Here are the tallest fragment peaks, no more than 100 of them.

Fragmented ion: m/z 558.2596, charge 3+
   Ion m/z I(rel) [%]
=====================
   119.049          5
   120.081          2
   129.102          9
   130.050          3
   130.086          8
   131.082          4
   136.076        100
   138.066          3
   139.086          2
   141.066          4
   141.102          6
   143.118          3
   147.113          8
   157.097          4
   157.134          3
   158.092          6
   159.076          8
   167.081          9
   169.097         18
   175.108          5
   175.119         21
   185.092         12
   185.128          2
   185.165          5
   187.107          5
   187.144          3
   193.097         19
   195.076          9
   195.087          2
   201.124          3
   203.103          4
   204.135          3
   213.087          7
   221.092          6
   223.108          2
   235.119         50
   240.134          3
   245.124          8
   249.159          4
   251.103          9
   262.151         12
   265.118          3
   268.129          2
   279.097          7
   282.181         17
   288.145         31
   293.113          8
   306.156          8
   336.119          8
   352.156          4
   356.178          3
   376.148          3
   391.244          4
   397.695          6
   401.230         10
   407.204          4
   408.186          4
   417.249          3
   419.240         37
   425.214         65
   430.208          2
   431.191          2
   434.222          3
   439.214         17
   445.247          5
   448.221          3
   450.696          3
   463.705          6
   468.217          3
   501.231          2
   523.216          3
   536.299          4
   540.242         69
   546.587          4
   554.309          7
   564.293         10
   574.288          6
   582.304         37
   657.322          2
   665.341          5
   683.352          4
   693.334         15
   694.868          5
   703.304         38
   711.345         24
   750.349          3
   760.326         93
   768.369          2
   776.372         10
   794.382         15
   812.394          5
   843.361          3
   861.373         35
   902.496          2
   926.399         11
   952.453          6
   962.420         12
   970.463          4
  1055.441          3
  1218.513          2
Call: HPALYQ[+0.9840]TTGYDYSR (99%)
Modified residues: deamidation on Q6; Molecular formula: C75H105N19O25; Theoretical neutral mass: 1671.7529 Da; Explained intensity: 82%; Protein match: Cys/Met metabolism pyridoxal-phosphate-dependent protein (Cthe_2799, A3DJ69); Residues: 42-55; Protein's organism: Acetivibrio thermocellus; Precursor neutral mass: 1671.757 Da; Residues whose order the peaks leave open: H1-P2
Peak identities: y1 175.12 | y2 262.15 | y3 425.21 | y4 540.24 | y5 703.30 | y5(2+) 352.16 | y6 760.33 | y7 861.37 | y7(2+) 431.19 | y8 962.42 | b2 235.12 | b3 306.16 | b4 419.24 | b5 582.30 | b6 711.35 | b6(2+) 356.18 | b7 812.39 | b9 970.46 | y1-NH3 158.09 | y2-NH3 245.12 | y3-H2O 407.20 | y3-NH3 408.19 | y4-NH3 523.22 | y7-H2O 843.36 | b3-H2O 288.15 | b4-H2O 401.23 | b5-H2O 564.29 | b6-H2O 693.33 | b7-H2O 794.38 | b7-H2O(2+) 397.70 | b8-H2O(2+) 448.22 | b9-H2O 952.45 | a4 391.24 | a5 554.31 | a6 683.35 | int. TG-CO 131.08 | int. TG-H2O 141.07 | int. PA-CO 141.10 | int. AL-CO 157.13 | int. TG 159.08 | int. PA 169.10 | int. TT-CO 175.11 | int. TT-H2O 185.09 | int. AL 185.13 | int. GY-CO 193.10 | int. TT 203.10 | int. GY 221.09 | int. YS-CO 223.11 | int. YS 251.10 | int. YQ[+0.9840]-CO 265.12 | int. YD 279.10 | int. PAL 282.18 | int. YQ[+0.9840] 293.11 | int. GYD 336.12 | int. PALY 445.25 | int. PALYQ[+0.9840] 574.29 | Imm-Y 136.08

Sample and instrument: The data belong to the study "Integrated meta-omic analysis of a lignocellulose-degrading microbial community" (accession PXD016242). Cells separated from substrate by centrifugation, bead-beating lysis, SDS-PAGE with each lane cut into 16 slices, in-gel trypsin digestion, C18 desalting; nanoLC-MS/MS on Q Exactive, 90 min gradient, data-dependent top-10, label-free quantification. Sample conditions: organism: SEM1b microbial consortium (Ruminiclostridium thermocellum, Coprothermobacter proteolyticus, Methanothermobacter thermautotrophicus and others); material: cells from culture; medium: spruce cellulose medium; time: 23 h. Digestion enzyme: trypsin. MS2 spectra: HCD, acquired on Q Exactive.